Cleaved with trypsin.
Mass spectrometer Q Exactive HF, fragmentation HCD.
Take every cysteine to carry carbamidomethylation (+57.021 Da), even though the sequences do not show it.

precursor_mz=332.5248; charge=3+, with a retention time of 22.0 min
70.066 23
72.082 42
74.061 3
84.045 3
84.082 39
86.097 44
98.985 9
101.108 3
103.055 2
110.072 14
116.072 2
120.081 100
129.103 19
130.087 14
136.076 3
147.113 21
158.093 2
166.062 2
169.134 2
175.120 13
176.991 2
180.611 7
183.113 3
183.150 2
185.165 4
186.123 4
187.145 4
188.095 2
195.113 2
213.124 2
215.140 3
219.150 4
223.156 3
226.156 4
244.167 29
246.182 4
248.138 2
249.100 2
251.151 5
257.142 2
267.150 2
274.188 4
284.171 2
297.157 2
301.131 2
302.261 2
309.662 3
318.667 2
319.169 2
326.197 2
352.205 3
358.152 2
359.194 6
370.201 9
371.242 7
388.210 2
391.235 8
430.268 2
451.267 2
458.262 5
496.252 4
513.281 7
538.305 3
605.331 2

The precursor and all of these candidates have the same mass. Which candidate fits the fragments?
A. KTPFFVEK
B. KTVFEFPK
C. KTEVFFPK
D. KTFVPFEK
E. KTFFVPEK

The answer is C, KTEVFFPK. Count the b and y ions that match: 2 for A, 5 for B, 8 for C, 2 for D and 2 for E.

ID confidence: almost certain
Labelled peaks: y1+ = 147.113, y1++ = 74.061, y2+ = 244.167, y3+ = 391.235, y4+ = 538.305, b3+ = 359.194, b4+ = 458.262, b5+ = 605.331, y1-H2O+ = 129.103, y1-NH3+ = 130.087, y2-H2O+ = 226.156, b2-NH3+ = 213.124, a1+ = 101.108, a4+ = 430.268, immonium P = 70.066, immonium V = 72.082, immonium E-H2O = 84.045, immonium K-NH3 = 84.082, immonium F = 120.081